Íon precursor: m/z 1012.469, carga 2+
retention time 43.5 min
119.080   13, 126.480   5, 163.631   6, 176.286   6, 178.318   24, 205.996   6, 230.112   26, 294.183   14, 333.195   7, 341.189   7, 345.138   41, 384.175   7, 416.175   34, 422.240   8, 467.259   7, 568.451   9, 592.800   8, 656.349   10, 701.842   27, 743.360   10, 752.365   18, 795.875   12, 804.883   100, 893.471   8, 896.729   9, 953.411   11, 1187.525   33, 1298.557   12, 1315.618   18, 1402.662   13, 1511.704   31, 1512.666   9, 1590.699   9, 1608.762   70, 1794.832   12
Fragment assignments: 953.411 (y9+); 1187.525 (y11+); 1511.704 (y14+); 1608.762 (y15+); 804.883 (y15++); 1794.832 (y17+); 230.112 (b2+); 345.138 (b3+); 416.175 (b4+); 1298.557 (y12-NH3+); 795.875 (y15-H2O++); 422.240 (int PPVQ); 656.349 (int PPVQPH)
Best match: TQDAPPVQPHPFQSSAETS - very likely
Modified residues: none; Molecular formula: C87H130N24O32; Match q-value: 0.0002; Protein match: Protein CASP (AAT19DRAFT_13170, A0A2T0ADS4); Location: 498-516; Peptide ends: one end was not made by the enzyme; Order taken from the database: T1-Q2, P6-Q8, P9-H10, P11-S19

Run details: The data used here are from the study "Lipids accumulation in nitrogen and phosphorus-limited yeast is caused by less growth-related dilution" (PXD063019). Organisms in this study: Yarrowia lipolytica and Rhodotorula toruloides. Sample details: strain: IFO0880; material: cells; method: label-free data-dependent acquisition, Orbitrap Fusion Lumos. Digestion of the proteins employed trypsin. The method of fragmentation was HCD.